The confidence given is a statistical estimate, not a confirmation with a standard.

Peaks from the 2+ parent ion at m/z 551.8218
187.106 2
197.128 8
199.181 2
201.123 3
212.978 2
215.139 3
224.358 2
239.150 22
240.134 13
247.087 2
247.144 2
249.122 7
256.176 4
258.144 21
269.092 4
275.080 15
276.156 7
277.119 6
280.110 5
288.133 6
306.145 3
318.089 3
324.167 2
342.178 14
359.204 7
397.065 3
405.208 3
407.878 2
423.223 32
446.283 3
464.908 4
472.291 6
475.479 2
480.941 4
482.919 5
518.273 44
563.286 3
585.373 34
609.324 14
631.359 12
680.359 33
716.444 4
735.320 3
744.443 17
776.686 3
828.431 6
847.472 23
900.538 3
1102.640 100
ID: VRFDILPSR - 99%
Molecular formula: C50H83N15O13
Intensity explained: 55%
Cleavages seen: 4 of 8
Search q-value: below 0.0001
Protein: Protein-glutamine gamma-glutamyltransferase E (TGM3, Q08188)
Organism: Homo sapiens
Precursor neutral mass: 1101.629 Da
Residues whose order the peaks leave open: V1-R2, F3-D4, P7-R9
Peak labels:
187.106 2 unknown
197.128 8 unknown
199.181 2 unknown
201.123 3 unknown
212.978 2 unknown
215.139 3 unknown
224.358 2 unknown
239.150 22 b2-NH3
240.134 13 unknown
247.087 2 unknown
247.144 2 unknown
249.122 7 unknown
256.176 4 b2
258.144 21 unknown
269.092 4 unknown
275.080 15 unknown
276.156 7 unknown
277.119 6 unknown
280.110 5 unknown
288.133 6 unknown
306.145 3 unknown
318.089 3 unknown
324.167 2 unknown
342.178 14 y3-NH3
359.204 7 y3
397.065 3 unknown
405.208 3 unknown
407.878 2 unknown
423.223 32 unknown
446.283 3 unknown
464.908 4 unknown
472.291 6 y4
475.479 2 unknown
480.941 4 unknown
482.919 5 unknown
518.273 44 b4
563.286 3 unknown
585.373 34 y5
609.324 14 unknown
631.359 12 b5
680.359 33 unknown
716.444 4 a6
735.320 3 unknown
744.443 17 b6
776.686 3 unknown
828.431 6 unknown
847.472 23 y7
900.538 3 unknown
1102.640 100 prec

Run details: This one is from Homo sapiens. Sample details: strain: SupT1; material: Flag immunoprecipitate from cell lysate. The proteins were cleaved with trypsin. Instrument: Q Exactive. Where isotope peaks gave a fragment's charge, it was converted to its singly charged m/z.